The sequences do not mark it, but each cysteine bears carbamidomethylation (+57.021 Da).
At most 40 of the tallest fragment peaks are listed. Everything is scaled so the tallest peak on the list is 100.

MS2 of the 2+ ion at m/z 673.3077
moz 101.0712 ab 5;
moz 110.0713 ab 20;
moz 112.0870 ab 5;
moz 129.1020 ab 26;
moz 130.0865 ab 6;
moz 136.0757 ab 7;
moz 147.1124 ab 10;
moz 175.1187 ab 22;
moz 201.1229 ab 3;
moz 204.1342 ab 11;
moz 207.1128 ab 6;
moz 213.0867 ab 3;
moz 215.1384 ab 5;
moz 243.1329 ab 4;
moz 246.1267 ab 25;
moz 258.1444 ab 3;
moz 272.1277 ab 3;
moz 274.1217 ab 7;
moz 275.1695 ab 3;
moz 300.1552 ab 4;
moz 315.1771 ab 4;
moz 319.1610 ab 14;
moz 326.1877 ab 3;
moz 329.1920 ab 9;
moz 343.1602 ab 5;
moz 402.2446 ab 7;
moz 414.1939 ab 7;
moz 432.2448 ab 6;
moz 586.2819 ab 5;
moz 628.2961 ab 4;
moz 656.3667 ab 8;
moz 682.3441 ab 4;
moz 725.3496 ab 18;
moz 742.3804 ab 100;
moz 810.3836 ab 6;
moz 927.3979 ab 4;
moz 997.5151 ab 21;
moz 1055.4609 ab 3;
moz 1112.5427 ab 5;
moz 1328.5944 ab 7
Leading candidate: CIQSDPCRPGR
Est. probability: 90%
Molecular formula: C52H88N20O18S2; Monoisotopic mass: 1344.6027 Da; Error: -1.4 ppm; Explained intensity: 51%; Protein match: Putative adamts (A disintegrin and metalloprotease) (A0A3Q0KP96); Position in protein: 222-232; Species: Schistosoma mansoni; Observed mass: 1344.601 Da
Peaks accounted for:
mz,ion
101.0712,Imm-Q
112.0870,Imm-R-NH3
175.1187,y1
213.0867,int. DP
246.1267,a2
274.1217,b2
329.1920,y3
414.1939,int. PCR
628.2961,y5-NH3
725.3496,y6-NH3
742.3804,y6
927.3979,y8-NH3
1055.4609,y9-NH3

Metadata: The sample under study is from Schistosoma mansoni. The sample: material: male head; time: adult, 45 days after mouse infection; sex: male. Digestion protease: trypsin.